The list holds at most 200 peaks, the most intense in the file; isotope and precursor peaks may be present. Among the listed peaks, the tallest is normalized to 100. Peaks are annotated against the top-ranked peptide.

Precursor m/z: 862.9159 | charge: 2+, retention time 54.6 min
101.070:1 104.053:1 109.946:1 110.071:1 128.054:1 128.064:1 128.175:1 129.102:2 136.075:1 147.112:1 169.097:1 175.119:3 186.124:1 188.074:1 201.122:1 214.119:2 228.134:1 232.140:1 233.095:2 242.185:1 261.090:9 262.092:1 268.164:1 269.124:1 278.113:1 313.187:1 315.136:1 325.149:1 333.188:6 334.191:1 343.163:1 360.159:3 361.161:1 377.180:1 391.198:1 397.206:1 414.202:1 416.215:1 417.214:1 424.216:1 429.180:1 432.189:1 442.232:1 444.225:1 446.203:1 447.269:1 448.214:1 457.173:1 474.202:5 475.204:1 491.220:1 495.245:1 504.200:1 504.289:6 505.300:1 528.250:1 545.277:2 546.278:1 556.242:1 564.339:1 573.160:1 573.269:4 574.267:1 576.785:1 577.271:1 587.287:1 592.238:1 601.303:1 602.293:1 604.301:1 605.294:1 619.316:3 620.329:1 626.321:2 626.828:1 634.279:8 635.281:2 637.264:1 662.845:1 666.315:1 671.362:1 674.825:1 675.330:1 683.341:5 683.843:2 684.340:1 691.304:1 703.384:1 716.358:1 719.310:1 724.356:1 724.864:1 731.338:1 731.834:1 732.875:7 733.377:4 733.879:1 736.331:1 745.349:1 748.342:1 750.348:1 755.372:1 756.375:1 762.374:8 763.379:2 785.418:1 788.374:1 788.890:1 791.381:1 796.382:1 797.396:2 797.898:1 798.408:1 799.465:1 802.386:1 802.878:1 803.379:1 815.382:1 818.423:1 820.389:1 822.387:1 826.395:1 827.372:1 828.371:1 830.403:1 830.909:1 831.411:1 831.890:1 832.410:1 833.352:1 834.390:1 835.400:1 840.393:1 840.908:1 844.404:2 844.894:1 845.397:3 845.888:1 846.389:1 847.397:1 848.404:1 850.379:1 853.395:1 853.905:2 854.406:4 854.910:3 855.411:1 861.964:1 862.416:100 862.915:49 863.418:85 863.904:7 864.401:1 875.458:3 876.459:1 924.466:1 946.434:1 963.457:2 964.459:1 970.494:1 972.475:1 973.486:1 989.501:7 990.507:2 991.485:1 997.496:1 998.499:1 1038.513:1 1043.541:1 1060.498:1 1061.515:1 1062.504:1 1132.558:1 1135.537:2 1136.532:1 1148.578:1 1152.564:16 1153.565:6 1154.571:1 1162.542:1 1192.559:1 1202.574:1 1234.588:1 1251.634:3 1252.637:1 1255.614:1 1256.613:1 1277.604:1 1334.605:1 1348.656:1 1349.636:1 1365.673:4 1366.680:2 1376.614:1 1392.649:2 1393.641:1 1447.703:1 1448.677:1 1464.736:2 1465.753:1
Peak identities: y1+ at 175.119, y2+ at 232.140, y3+ at 333.188, y4+ at 448.214, y6+ at 634.279, y7+ at 762.374, y8+ at 875.458, y9+ at 989.501, y10+ at 1152.564, y10++ at 576.785, y11+ at 1251.634, y11++ at 626.321, y12+ at 1365.673, y12++ at 683.341, y13+ at 1464.736, y13++ at 732.875, y14++ at 797.396, b2+ at 261.090, b3+ at 360.159, b4+ at 474.202, b5+ at 573.269, b6+ at 736.331, b7+ at 850.379, b8+ at 963.457, b10+ at 1148.578, b12+ at 1392.649, y7-NH3+ at 745.349, y9-NH3+ at 972.475, y10-NH3+ at 1135.537, y12-NH3+ at 1348.656, y12-NH3++ at 674.825, y13-NH3++ at 724.356, y14-NH3++ at 788.890, b4-NH3+ at 457.173, b5-NH3+ at 556.242, b6-NH3+ at 719.310, b7-NH3+ at 833.352, b8-NH3+ at 946.434, a2+ at 233.095, a4+ at 446.203, a5+ at 545.277, a7+ at 822.387, p-H2O++ at 853.905, p-NH3++ at 854.406, p++ at 862.915, int KG at 186.124, int VN at 214.119, int NI at 228.134, int IK at 242.185, int YN at 278.113, int VNV at 313.187, int EVN-H2O at 325.149, int EVN at 343.163, int NVY at 377.180, int YNI at 391.198, int EVNV at 442.232, Imm-M at 104.053, Imm-Y at 136.075, b2+ M+1 at 262.092, y3+ M+1 at 334.191, b3+ M+1 at 361.161, b4+ M+1 at 475.204, a5+ M+1 at 546.278, b5+ M+1 at 574.267, y11++ M+1 at 626.828, y6+ M+1 at 635.281, y12-NH3++ M+1 at 675.330, y12++ M+1 at 683.843, y12++ M+2 at 684.340, y13-NH3++ M+1 at 724.864, y13++ M+1 at 733.377, y13++ M+2 at 733.879, y7+ M+1 at 763.379, y14++ M+1 at 797.898, p-NH3++ M+1 at 854.910, p-NH3++ M+2 at 855.411, p++ M+1 at 863.418, y8+ M+1 at 876.459, b8+ M+1 at 964.459, y9-NH3+ M+1 at 973.486, y9+ M+1 at 990.507, y10-NH3+ M+1 at 1136.532, y10+ M+1 at 1153.565, y10+ M+2 at 1154.571, y11+ M+1 at 1252.637, y12+ M+1 at 1366.680, b12+ M+1 at 1393.641
Rank 1: MEVNVYNIKGEDTGR
Assignment confidence: confident, 99%
Modifications: none; Monoisotopic mass: 1723.8199 Da; Precursor error: -1.6 ppm; Cleavages seen: 14 of 14; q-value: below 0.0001; Neutral mass: 1723.817 Da

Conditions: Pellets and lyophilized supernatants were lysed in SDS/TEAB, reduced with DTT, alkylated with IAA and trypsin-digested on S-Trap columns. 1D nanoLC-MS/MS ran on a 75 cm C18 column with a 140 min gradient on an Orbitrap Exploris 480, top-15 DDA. The protein sample was treated with trypsin for digestion. The fragmentation method was HCD, and the measurements were made on Orbitrap Exploris 480.